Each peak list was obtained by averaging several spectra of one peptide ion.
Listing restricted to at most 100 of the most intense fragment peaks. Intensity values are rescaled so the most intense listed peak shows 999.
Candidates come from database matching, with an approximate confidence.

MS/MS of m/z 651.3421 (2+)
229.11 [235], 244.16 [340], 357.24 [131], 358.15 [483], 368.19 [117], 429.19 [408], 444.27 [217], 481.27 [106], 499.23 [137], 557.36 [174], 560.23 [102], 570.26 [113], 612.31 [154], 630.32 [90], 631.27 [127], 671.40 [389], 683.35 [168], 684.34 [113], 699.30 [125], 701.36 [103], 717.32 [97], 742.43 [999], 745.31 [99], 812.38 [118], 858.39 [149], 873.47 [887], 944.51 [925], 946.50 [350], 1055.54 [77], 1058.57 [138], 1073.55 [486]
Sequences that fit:
1. DLEAMANLSIPK | 99%
Modified residues: none; Theoretical neutral mass: 1300.6697 Da; Share of listed intensity explained: 78%; Backbone bonds with an ion: 9 of 11; Order not shown by the fragments: D1-L2, P11-K12
Peak assignments: b2 (229.11), y2 (244.16), y3 (357.24), b3 (358.15), b4 (429.19), y4 (444.27), y5 (557.36), b5 (560.23), b6 (631.27), y6 (671.40), a7 (717.32), y7 (742.43), b7 (745.31), b8 (858.39), y8 (873.47), y9 (944.51), y10-H2O (1055.54), y10 (1073.55)

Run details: The analysed material came from Zea mays. Fragmentation mode: CID.